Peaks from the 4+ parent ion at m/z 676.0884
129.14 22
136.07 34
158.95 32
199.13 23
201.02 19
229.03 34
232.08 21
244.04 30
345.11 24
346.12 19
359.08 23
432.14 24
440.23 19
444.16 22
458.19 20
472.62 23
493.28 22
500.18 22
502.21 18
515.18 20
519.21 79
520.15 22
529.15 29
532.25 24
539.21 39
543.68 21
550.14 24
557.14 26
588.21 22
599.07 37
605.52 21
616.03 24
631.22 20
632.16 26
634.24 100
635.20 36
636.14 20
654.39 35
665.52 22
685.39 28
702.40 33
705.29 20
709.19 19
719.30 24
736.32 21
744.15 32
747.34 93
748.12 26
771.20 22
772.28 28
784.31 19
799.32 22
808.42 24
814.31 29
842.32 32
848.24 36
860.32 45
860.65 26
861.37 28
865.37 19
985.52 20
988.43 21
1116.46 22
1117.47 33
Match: VESQLQETLDENAQQQLIDSSIGR
Match confidence: confident
Modifications: none
Chemical formula: C111H185N33O45
Calculated mass: 2700.3202 Da
Error: +1.6 ppm
Matched intensity: 40%
Source protein: ATP synthase subunit b (atpF, Q112Z4)
Protein's organism: Trichodesmium erythraeum
Order taken from the database: V1-E2, S3-Q4, Q6-E7, T8-Q14, G23-R24
What each peak is:
129.14 22 n/a
136.07 34 n/a
158.95 32 n/a
199.13 23 n/a
201.02 19 a_2
229.03 34 b_2
232.08 21 y_2
244.04 30 n/a
345.11 24 y_3
346.12 19 n/a
359.08 23 n/a
432.14 24 y_4
440.23 19 n/a
444.16 22 b_4
458.19 20 n/a
472.62 23 n/a
493.28 22 n/a
500.18 22 n/a
502.21 18 y_5-NH3
515.18 20 n/a
519.21 79 y_5
520.15 22 y_5 iso1
529.15 29 n/a
532.25 24 n/a
539.21 39 b_5-H2O
543.68 21 n/a
550.14 24 n/a
557.14 26 b_5
588.21 22 n/a
599.07 37 n/a
605.52 21 n/a
616.03 24 n/a
631.22 20 n/a
632.16 26 n/a
634.24 100 y_6
635.20 36 y_6 iso1
636.14 20 n/a
654.39 35 n/a
665.52 22 n/a
685.39 28 n/a
702.40 33 n/a
705.29 20 n/a
709.19 19 n/a
719.30 24 n/a
736.32 21 n/a
744.15 32 n/a
747.34 93 y_7
748.12 26 n/a
771.20 22 n/a
772.28 28 n/a
784.31 19 b_14-H2O^2+
799.32 22 n/a
808.42 24 n/a
814.31 29 b_7
842.32 32 n/a
848.24 36 b_15-H2O^2+
860.32 45 y_8
860.65 26 n/a
861.37 28 n/a
865.37 19 n/a
985.52 20 n/a
988.43 21 y_9
1116.46 22 y_10
1117.47 33 n/a

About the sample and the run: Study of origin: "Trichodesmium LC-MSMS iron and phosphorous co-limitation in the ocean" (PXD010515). Biological source: Trichodesmium erythraeum IMS101. Sample details: strain: IMS101. Proteins were cut into peptides with trypsin. The experiment used Orbitrap Fusion as its mass spectrometer. Expect fragment mass errors of up to 0.5 m/z.